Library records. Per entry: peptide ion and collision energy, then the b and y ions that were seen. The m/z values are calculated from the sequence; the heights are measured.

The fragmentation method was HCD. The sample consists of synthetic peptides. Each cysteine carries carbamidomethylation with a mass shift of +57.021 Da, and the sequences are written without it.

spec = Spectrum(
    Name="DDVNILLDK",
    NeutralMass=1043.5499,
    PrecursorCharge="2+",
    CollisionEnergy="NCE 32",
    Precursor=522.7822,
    msms=[(147.1128,0.429,"y1"),(231.0612,0.765,"b2"),(262.1397,0.544,"y2"),(330.1296,0.149,"b3"),(375.2238,0.545,"y3"),(444.1725,0.302,"b4"),(465.2687,0.027,"y8(2+)"),(488.3079,0.905,"y4"),(557.2566,0.050,"b5"),(601.3920,0.731,"y5"),(670.3406,0.021,"b6"),(715.4349,1.000,"y6"),(814.5033,0.374,"y7"),(929.5302,0.013,"y8")]
)

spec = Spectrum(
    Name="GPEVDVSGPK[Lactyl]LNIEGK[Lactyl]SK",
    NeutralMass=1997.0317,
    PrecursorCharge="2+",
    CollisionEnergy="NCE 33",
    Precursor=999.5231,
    msms=[(147.1128,0.071,"y1"),(155.0815,0.267,"b2"),(234.1448,0.079,"y2"),(284.1241,0.547,"b3"),(383.1925,0.139,"b4"),(434.2609,0.040,"y3"),(491.2824,0.265,"y4"),(498.2195,1.000,"b5"),(597.2878,0.086,"b6"),(620.3250,0.237,"y5"),(657.8668,0.039,"y11(2+)"),(684.3199,0.049,"b7"),(733.4091,0.075,"y6"),(847.4520,0.317,"y7"),(960.5360,0.188,"y8"),(1160.6521,0.035,"y9"),(1257.7048,0.318,"y10"),(1314.7263,0.479,"y11"),(1401.7584,0.652,"y12"),(1500.8268,0.150,"y13"),(1615.8538,0.200,"y14"),(1714.9221,0.051,"y15")]
)

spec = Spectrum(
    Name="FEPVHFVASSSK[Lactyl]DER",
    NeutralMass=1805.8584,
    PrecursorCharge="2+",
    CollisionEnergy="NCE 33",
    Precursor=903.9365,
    msms=[(175.1190,0.144,"y1"),(277.1183,0.249,"b2"),(304.1616,0.490,"y2"),(374.1711,0.098,"b3"),(419.1885,0.021,"y3"),(473.2395,0.034,"b4"),(610.2984,0.161,"b5"),(667.8204,0.471,"y11(2+)"),(706.3366,0.056,"y5"),(757.3668,0.177,"b6"),(765.8810,0.261,"y13(2+)"),(793.3687,0.094,"y6"),(830.4023,0.021,"y14(2+)"),(856.4352,0.075,"b7"),(880.4007,0.337,"y7"),(927.4723,0.034,"b8"),(951.4378,0.697,"y8"),(1050.5062,0.969,"y9"),(1197.5746,1.000,"y10"),(1334.6335,0.528,"y11"),(1433.7019,0.103,"y12"),(1503.7114,0.027,"b13"),(1530.7546,0.119,"y13")]
)

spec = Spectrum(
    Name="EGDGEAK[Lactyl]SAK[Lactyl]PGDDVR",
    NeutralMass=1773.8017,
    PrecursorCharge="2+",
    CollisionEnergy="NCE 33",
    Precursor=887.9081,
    msms=[(175.1190,0.108,"y1"),(187.0713,0.081,"b2"),(274.1874,0.441,"y2"),(302.0983,0.047,"b3"),(359.1198,0.023,"b4"),(389.2143,0.117,"y3"),(488.1623,0.039,"b5"),(504.2412,0.014,"y4"),(559.1995,0.031,"b6"),(561.2627,0.046,"y5"),(658.3155,1.000,"y6"),(759.3156,0.030,"b7"),(846.3476,0.022,"b8"),(858.4316,0.194,"y7"),(917.3847,0.017,"b9"),(929.4687,0.213,"y8"),(1016.5007,0.599,"y9"),(1117.5007,0.014,"b10"),(1216.6168,0.196,"y10"),(1287.6539,0.200,"y11"),(1416.6965,0.015,"y12")]
)

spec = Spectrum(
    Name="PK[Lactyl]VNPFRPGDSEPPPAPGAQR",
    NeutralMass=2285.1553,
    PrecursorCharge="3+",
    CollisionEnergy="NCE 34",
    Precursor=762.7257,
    msms=[(175.1190,0.193,"y1"),(264.6481,0.067,"y5(2+)"),(298.1761,0.852,"b2"),(300.1666,0.012,"y6(2+)"),(348.6930,0.084,"y7(2+)"),(397.2194,0.613,"y8(2+)"),(397.2445,0.256,"b3"),(431.2361,0.025,"y4"),(445.7458,0.549,"y9(2+)"),(456.2585,0.066,"b7(2+)"),(510.2671,0.016,"y10(2+)"),(511.2875,0.140,"b4"),(528.2889,0.284,"y5"),(590.8091,0.142,"b10(2+)"),(599.3260,0.068,"y6"),(608.3402,0.021,"b5"),(634.3251,0.042,"b11(2+)"),(639.8073,0.046,"y13(2+)"),(696.3787,0.686,"y7"),(698.8464,0.228,"b12(2+)"),(747.3728,0.155,"b13(2+)"),(766.3842,0.047,"y15(2+)"),(793.4315,0.660,"y8"),(795.8992,0.016,"b14(2+)"),(839.9185,0.038,"y16(2+)"),(879.9441,0.054,"b16(2+)"),(888.4448,0.589,"y17(2+)"),(890.4843,0.787,"y9"),(911.5098,0.078,"b7"),(945.4663,0.701,"y18(2+)"),(995.0005,1.000,"y19(2+)"),(1008.5625,0.016,"b8"),(1019.5269,0.019,"y10"),(1065.5840,0.012,"b9"),(1095.0586,0.308,"y20(2+)"),(1106.5588,0.331,"y11"),(1180.6110,0.080,"b10"),(1267.6429,0.034,"b11"),(1375.6600,0.156,"y14"),(1396.6855,0.531,"b12"),(1493.7383,0.036,"b13")]
)

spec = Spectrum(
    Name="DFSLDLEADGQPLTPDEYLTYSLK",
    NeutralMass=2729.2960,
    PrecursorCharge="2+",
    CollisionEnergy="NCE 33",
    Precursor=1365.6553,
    msms=[(147.1128,0.082,"y1"),(260.1969,0.066,"y2"),(263.1026,0.189,"b2"),(347.2289,0.194,"y3"),(350.1347,0.265,"b3"),(463.2187,0.132,"b4"),(510.2922,0.199,"y4"),(578.2457,0.292,"b5"),(611.3399,0.255,"y5"),(691.3297,0.205,"b6"),(724.4240,0.190,"y6"),(820.3723,0.164,"b7"),(887.4873,0.157,"y7"),(891.4094,0.080,"b8"),(1016.5299,0.187,"y8"),(1063.4579,0.034,"b10"),(1191.5165,0.031,"b11"),(1228.6096,0.804,"y10"),(1329.6572,0.256,"y11"),(1539.7941,1.000,"y13"),(1724.8741,0.062,"y15"),(1839.9011,0.038,"y16"),(1910.9382,0.030,"y17")]
)

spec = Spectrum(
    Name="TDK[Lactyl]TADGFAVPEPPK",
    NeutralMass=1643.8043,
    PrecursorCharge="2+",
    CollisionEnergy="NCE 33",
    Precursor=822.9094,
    msms=[(147.1128,0.106,"y1"),(217.0819,0.055,"b2"),(244.1656,0.128,"y2"),(341.2183,1.000,"y3"),(417.1980,0.162,"b3"),(518.2457,0.036,"b4"),(567.3137,0.422,"y5"),(737.4192,0.035,"y7"),(941.5091,0.126,"y9"),(1056.5360,0.136,"y10"),(1127.5731,0.161,"y11"),(1228.6208,0.150,"y12")]
)

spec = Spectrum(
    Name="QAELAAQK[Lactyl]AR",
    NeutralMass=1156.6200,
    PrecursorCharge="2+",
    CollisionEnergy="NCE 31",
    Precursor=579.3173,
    msms=[(175.1190,0.307,"y1"),(200.1030,0.321,"b2"),(246.1561,0.122,"y2"),(323.1876,0.029,"y5(2+)"),(329.1456,0.338,"b3"),(358.7061,0.008,"y6(2+)"),(415.2481,0.034,"y7(2+)"),(442.2296,0.073,"b4"),(446.2722,0.190,"y3"),(479.7694,0.024,"y8(2+)"),(492.2614,0.005,"b9(2+)"),(513.2667,0.033,"b5"),(515.2880,0.125,"y9(2+)"),(574.3307,0.293,"y4"),(645.3679,0.879,"y5"),(716.4050,1.000,"y6"),(829.4890,0.412,"y7"),(912.4785,0.002,"b8"),(958.5316,0.488,"y8"),(983.5156,0.004,"b9"),(1029.5687,0.149,"y9")]
)

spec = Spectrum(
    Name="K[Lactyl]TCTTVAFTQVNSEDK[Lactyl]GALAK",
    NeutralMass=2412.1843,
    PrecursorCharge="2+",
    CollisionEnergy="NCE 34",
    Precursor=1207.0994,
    msms=[(302.1711,1.000,"b2"),(402.2711,0.233,"y4"),(459.2926,0.393,"y5"),(659.4086,0.605,"y6"),(755.8640,0.279,"b13(2+)"),(774.4356,0.359,"y7"),(903.4782,0.382,"y8"),(1104.5531,0.608,"y10"),(1134.0466,0.392,"b20(2+)"),(1203.6216,0.568,"y11"),(1432.7278,0.667,"y13"),(1579.7963,0.557,"y14"),(1650.8334,0.470,"y15")]
)

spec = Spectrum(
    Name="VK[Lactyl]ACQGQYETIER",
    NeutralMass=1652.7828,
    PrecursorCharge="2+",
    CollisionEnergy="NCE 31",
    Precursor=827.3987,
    msms=[(175.1190,0.893,"y1"),(300.1918,1.000,"b2"),(304.1616,0.100,"y2"),(371.2289,0.626,"b3"),(417.2456,0.031,"y3"),(518.2933,0.127,"y4"),(562.2725,0.047,"y9(2+)"),(647.3359,0.302,"y5"),(740.3428,0.032,"b12(2+)"),(777.8645,0.074,"y12(2+)"),(810.3992,0.964,"y6"),(938.4578,0.275,"y7"),(995.4792,0.326,"y8"),(1123.5378,0.354,"y9"),(1136.5040,0.143,"b9"),(1283.5685,0.132,"y10")]
)

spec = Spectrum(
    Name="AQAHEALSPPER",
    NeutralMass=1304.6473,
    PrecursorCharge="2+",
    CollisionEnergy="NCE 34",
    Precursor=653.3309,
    msms=[(175.1190,0.310,"y1"),(200.1030,0.347,"b2"),(271.1401,0.088,"b3"),(401.2143,0.057,"y3"),(408.1990,0.216,"b4"),(498.2671,0.534,"y4"),(518.2645,0.453,"y9(2+)"),(537.2416,0.302,"b5"),(553.7831,0.199,"y10(2+)"),(585.2991,0.497,"y5"),(608.2787,0.179,"b6"),(617.8124,0.022,"y11(2+)"),(698.3832,0.398,"y6"),(721.3628,0.100,"b7"),(769.4203,1.000,"y7"),(808.3948,0.100,"b8"),(898.4629,0.954,"y8"),(1035.5217,0.314,"y9"),(1106.5588,0.412,"y10"),(1234.6174,0.023,"y11")]
)